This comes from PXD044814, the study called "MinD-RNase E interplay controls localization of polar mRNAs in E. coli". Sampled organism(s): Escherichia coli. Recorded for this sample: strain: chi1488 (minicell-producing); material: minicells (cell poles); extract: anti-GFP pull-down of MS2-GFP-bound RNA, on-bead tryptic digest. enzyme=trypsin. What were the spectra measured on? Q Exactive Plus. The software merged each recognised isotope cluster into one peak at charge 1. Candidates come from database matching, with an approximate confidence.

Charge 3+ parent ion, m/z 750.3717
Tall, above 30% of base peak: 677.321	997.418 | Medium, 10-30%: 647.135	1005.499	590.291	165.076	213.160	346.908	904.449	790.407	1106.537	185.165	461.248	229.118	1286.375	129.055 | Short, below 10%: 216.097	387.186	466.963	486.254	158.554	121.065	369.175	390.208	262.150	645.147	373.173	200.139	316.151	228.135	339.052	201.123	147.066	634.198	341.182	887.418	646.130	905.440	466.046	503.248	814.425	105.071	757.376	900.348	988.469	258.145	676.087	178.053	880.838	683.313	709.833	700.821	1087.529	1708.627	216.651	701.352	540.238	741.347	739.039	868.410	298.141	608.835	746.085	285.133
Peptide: LDSAVTNLNNTTTNLSEAQSR, 99%
Calculated monoisotopic mass: 2248.0931 Da | Error: +0.1 ppm | Explained intensity: 53% | Cleavages seen: 15 of 20 | Residues whose order the peaks leave open: L1-D2, T6-N7, N9-T11, S20-R21
Interpreted peaks:
y6+ 677.32
y9+ 1005.50
y5+ 590.29
y8+ 904.45
y7+ 790.41
y10+ 1106.54
y4+ 461.25
b2+ 229.12
int(TN) 216.10
b4+ 387.19
b5+ 486.25
b4-H2O+ 369.18
y3+ 390.21
y2+ 262.15
int(DSAV) 373.17
int(NL-CO) 200.14
b3+ 316.15
int(NL) 228.14
a2+ 201.12
y8-NH3+ 887.42
y9++ 503.25
b8+ 814.43
y9-NH3+ 988.47
int(SAV) 258.15
y13-NH3++ 709.83
b7+ 701.35
b3-H2O+ 298.14